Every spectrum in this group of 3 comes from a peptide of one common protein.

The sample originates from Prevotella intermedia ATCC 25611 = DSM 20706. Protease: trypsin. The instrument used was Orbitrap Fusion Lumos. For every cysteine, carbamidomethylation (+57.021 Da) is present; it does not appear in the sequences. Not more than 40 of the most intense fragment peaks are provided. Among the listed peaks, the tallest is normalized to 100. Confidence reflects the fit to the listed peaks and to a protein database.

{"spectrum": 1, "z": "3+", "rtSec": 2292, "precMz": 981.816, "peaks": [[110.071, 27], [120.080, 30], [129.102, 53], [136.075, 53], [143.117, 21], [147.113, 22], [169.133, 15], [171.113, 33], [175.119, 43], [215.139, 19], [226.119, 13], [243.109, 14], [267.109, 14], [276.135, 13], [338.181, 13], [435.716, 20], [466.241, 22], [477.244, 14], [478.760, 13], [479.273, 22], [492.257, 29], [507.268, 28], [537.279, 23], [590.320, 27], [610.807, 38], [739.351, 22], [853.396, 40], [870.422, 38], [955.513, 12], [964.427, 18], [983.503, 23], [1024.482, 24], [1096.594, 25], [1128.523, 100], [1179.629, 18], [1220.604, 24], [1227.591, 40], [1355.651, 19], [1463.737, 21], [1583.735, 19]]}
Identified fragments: {"y1": 175.119, "y2": 338.181, "y3": 466.241, "y4": 537.279, "y5": 739.351, "y6": 853.396, "y8": 1128.523, "y9": 1227.591, "y11": 1355.651, "y14": 1583.735, "b2": 171.113, "b5": 507.268, "b8": 870.422, "b8(2+)": 435.716, "b9": 983.503, "b9(2+)": 492.257, "b10": 1096.594, "y7-17": 964.427, "b11-18": 1179.629, "b11-18(2+)": 590.320, "a2": 143.117, "a5": 479.273, "a9": 955.513, "int(IT)": 215.139, "int(QN)": 243.109, "int(HE)": 267.109, "int(FQ)": 276.135, "int(PHEL)": 477.244, "H immonium": 110.071, "F immonium": 120.080, "Y immonium": 136.075}
Best match: AVAQHPHELITYGGNGAVFQNW[+15.9949]AQYR
ID confidence: 0.90

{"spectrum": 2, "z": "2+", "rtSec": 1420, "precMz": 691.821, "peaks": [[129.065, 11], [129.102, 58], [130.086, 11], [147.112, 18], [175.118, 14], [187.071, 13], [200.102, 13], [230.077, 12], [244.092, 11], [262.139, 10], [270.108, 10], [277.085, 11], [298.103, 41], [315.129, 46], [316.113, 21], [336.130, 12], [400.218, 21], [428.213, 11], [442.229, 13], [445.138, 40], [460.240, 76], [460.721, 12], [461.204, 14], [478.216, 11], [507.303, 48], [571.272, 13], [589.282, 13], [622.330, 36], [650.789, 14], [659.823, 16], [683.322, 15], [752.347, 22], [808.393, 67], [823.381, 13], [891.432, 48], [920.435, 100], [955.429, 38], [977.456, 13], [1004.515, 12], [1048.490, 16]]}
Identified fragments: {"y1": 175.118, "y4": 507.303, "y5": 622.330, "y7": 808.393, "y8": 955.429, "y8(2+)": 478.216, "b2": 129.065, "b3": 200.102, "b4": 315.129, "b5": 428.213, "y8-64": 891.432, "y9-64": 1004.515, "a5": 400.218, "precursor-64(2+)": 659.823, "int(GAD)": 244.092}
Best match: AGADIM[+15.9949]GEN[+0.9840]GKFR
ID confidence: 0.99

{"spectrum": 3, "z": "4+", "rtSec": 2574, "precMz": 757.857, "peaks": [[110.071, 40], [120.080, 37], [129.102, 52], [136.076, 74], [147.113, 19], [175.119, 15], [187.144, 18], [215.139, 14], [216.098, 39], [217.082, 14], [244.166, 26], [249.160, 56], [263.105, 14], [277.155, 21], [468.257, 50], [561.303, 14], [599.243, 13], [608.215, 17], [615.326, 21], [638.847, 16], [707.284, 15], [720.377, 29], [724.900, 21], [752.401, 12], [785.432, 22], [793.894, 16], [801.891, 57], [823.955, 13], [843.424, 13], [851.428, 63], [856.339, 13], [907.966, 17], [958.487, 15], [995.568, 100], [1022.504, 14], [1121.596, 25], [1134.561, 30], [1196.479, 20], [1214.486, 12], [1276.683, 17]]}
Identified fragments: {"y1": 147.113, "y4": 468.257, "y5": 615.326, "y7": 785.432, "y9": 995.568, "y12": 1276.683, "y12(2+)": 638.847, "y13(2+)": 720.377, "y14(2+)": 801.891, "y15(2+)": 851.428, "y16(2+)": 907.966, "y17(2+)": 958.487, "b2": 277.155, "b7": 856.339, "b10": 1214.486, "y1-18": 129.102, "b10-18": 1196.479, "a2": 249.160, "int(TL-28)": 187.144, "int(TL)": 215.139, "int(SE)": 217.082, "int(VM[+31.9898])": 263.105, "H immonium": 110.071, "F immonium": 120.080, "Y immonium": 136.076}
Best match: YLSEM[+15.9949]TDEQTLVM[+31.9898]YSGHPLGLFPSHK
ID confidence: 0.90

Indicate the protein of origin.
Urocanate hydratase (hutU, A0A2A6EE48).

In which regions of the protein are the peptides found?
AVAQHPHELITYGGNGAVFQNWAQYR (116-141), YLSEMTDEQTLVMYSGHPLGLFPSHK (146-171), AGADIMGENGKFR (408-420).

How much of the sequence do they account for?
The sequence coverage is 65 of 665 residues, equal to 10%.